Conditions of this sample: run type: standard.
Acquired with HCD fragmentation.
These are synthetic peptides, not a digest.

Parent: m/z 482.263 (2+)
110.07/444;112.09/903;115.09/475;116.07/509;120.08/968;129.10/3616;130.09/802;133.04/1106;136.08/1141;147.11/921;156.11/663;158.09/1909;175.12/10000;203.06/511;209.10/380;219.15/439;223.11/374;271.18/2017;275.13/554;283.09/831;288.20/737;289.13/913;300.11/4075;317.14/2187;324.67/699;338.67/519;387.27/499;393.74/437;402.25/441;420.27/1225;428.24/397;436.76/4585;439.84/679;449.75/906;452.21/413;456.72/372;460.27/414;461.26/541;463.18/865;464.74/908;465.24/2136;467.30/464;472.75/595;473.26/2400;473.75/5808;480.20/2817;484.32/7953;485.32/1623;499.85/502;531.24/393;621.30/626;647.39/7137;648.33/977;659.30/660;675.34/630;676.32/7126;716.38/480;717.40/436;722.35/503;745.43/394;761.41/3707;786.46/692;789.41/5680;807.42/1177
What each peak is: {"y1 +R": 175.12, "y2 +L": 288.20, "y3 +V": 387.27, "y4 +P": 484.32, "y5 +Y": 647.39, "y6++ +R": 402.25, "b2 +C[Carbamidomethyl]R": 317.14, "b3 +Y": 480.20, "b4++ +P": 289.13, "b5 +V": 676.32, "b5++": 338.67, "b6 +L": 789.41, "y1-NH3": 158.09, "y2-NH3": 271.18, "y4-NH3": 467.30, "y6-NH3": 786.46, "y6-NH3++": 393.74, "b2-NH3": 300.11, "b3-NH3": 463.18, "b5-NH3": 659.30, "a1": 133.04, "a3": 452.21, "a5": 648.33, "a6": 761.41, "parent-H2O++": 473.26, "parent-NH3++": 473.75, "imm(R-NH3)": 112.09, "imm(Y)": 136.08}
Best match: C[Carbamidomethyl]RYPVLR (99%)
Molecular formula: C42H70N14O10S; Theoretical neutral mass: 962.5120 Da; Bond coverage: 6 of 6; Precursor neutral mass: 962.511 Da; Residues the ladder does not order: none